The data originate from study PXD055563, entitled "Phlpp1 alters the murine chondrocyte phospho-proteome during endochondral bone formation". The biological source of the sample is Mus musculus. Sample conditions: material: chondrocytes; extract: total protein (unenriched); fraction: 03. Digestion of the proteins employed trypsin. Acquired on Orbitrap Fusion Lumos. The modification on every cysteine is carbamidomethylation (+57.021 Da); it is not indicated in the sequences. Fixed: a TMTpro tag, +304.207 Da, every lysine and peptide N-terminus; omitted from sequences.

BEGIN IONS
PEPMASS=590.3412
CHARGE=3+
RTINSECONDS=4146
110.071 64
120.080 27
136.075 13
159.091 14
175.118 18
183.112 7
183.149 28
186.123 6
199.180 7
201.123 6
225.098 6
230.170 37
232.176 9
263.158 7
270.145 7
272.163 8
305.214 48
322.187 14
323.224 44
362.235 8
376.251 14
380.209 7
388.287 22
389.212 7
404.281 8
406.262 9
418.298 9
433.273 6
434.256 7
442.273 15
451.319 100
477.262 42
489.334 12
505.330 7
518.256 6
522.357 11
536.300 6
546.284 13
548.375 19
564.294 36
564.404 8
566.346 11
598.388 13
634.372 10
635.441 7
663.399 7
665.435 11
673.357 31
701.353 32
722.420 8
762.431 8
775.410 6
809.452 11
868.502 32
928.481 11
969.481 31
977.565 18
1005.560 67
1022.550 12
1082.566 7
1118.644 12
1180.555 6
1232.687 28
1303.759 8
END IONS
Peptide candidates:
1. HTFSEEVLAK (prob. 0.99)
Elemental formula: C68[13C]14H131N15[15N]4O23; Species: Mus musculus; Order taken from the database: F3-S4
Annotation: 110.071 H immonium; 120.080 F immonium; 263.158 b2-H2O 2+; 272.163 b2 2+; 305.214 cleaved tag; 380.209 b4-H2O 2+; 389.212 b4 2+; 442.273 b1; 451.319 y1; 505.330 y2-NH3; 518.256 b6 2+; 522.357 y2; 635.441 y3